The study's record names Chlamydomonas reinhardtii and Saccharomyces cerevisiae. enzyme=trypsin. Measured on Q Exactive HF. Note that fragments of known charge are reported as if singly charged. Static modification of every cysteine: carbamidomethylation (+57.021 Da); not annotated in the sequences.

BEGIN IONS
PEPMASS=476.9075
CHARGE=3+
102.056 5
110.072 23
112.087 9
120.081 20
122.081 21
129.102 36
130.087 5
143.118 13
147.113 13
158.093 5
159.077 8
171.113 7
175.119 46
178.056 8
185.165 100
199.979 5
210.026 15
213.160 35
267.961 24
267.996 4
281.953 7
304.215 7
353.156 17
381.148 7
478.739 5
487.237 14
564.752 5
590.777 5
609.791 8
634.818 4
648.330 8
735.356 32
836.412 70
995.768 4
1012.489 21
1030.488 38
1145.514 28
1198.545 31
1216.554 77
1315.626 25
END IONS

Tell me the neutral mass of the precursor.
1427.701 Da = 3 × (m/z − 1.00728).

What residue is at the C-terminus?
Residue: arginine (R).

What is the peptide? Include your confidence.
IVADGHTSSKEER (99%)

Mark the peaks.
immonium E 102.056, immonium H 110.072, immonium R-NH3 112.087, internal VA-CO 143.118, y1-NH3 158.093, internal VA 171.113, y1 175.119, a2 185.165, b2 213.160, y8 2+ 487.237, y10-NH3 2+ 564.752, y5 648.330, y6 735.356, y7 836.412, y9-H2O 1012.489, y9 1030.488, y10 1145.514, y11-H2O 1198.545, y11 1216.554, y12 1315.626